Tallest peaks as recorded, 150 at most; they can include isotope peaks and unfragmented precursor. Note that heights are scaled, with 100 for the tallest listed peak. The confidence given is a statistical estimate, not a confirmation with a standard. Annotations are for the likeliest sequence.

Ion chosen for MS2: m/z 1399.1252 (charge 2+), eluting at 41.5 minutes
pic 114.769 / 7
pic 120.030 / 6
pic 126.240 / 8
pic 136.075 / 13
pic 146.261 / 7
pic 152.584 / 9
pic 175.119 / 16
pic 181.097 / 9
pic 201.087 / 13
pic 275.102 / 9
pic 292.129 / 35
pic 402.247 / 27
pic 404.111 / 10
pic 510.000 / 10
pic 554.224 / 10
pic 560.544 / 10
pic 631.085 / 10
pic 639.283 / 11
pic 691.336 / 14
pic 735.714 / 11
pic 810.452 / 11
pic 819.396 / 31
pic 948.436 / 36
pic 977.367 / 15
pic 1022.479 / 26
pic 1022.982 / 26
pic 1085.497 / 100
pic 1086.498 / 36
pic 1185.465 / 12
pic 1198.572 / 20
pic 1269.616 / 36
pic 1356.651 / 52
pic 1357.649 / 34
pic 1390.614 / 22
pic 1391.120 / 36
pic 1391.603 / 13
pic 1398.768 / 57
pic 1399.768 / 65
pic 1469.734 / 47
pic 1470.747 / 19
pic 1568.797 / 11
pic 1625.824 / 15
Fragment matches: 175.12 [y1]; 402.25 [y3]; 691.34 [y6]; 819.40 [y7]; 948.44 [y8]; 1085.50 [y9]; 1198.57 [y10]; 1269.62 [y11]; 1356.65 [y12]; 1469.73 [y13]; 1568.80 [y14]; 1625.82 [y15]; 1022.48 [y19++]; 201.09 [b2]; 639.28 [b5]; 1390.61 [p-NH3++]; 292.13 [internal YQ]; 554.22 [internal YQFD]; 136.08 [imm. Y]; 1022.98 [y19++ iso1]; 1086.50 [y9 iso1]; 1357.65 [y12 iso1]; 1391.12 [p-NH3++ iso1]; 1470.75 [y13 iso1]
Peptide call: AEYQFDGNSC[+57.0215]GVLSAIHEQSSDINR - near certain
Mods: carbamidomethylation on C10
Chemical formula: C116H177N35O44S
Precursor mass error: -1.8 ppm
Intensity explained: 71%
Backbone bonds with an ion: 15 of 24
From protein: S-adenosylmethionine synthase (metK, A0A1P8JIW5)
Location: 80-104
Organism: Prevotella intermedia
Precursor neutral mass: 2796.236 Da
Residues whose order the peaks leave open: A1-E2, Y3-F5, G7-C10, S20-D22, I23-N24

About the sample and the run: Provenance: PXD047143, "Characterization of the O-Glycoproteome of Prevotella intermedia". This one is from Prevotella intermedia ATCC 25611 = DSM 20706. Conditions of this sample: strain: ATCC 25611. The proteins underwent trypsin digestion. Acquisition was done on Orbitrap Fusion Lumos.